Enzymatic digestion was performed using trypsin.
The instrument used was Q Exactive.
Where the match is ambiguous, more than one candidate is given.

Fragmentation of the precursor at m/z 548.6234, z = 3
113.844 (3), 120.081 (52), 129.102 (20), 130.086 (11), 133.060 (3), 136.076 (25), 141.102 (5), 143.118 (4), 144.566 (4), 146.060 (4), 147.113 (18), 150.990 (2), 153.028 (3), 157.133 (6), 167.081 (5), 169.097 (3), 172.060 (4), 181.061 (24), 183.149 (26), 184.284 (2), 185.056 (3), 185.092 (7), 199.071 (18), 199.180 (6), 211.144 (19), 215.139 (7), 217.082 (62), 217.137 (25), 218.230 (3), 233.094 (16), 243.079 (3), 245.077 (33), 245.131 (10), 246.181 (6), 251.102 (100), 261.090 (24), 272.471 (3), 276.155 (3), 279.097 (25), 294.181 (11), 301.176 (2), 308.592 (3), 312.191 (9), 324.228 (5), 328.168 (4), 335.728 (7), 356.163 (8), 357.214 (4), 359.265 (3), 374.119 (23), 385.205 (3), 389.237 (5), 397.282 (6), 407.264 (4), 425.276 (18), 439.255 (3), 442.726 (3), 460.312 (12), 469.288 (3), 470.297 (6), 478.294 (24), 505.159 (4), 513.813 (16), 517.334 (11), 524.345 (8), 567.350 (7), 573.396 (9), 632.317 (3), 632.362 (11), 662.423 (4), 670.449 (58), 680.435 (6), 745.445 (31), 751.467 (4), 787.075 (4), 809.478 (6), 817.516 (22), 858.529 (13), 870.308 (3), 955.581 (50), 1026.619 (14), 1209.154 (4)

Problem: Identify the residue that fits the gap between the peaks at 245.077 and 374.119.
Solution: A gap of 129.042 fits glutamate (E), residue mass 129.043.

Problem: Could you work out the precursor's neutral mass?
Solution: Applying (m/z − 1.00728) × 3 yields 1642.848 Da.

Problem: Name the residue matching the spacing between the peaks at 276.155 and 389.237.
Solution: Observed difference: 113.082. Matching residue: leucine or isoleucine (L/I). Residue mass: 113.084.

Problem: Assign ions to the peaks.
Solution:
129.10: y1-H2O
130.09: y1-NH3
147.11: y1
217.08: a2
245.08: b2
276.16: y2
324.23: internal PIL
357.21: internal LDK
374.12: b3
389.24: y3
439.26: internal PILD
469.29: y8-H2O²⁺
470.30: internal ILDK
478.29: y8²⁺
505.16: b4
513.81: y9²⁺
517.33: y4
567.35: internal PILDK
632.36: y5
680.44: internal PILDKL
745.45: y6
858.53: y7
955.58: y8
1026.62: y9

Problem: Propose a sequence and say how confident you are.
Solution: DEEMIAPILDKLEK - 0.99
Likely interfering peptide: DYFPITLVK [z=2] - y2 246.18, b2 279.10, y3 359.27, y4 460.31, y5 573.40, y6 670.45, y7 817.52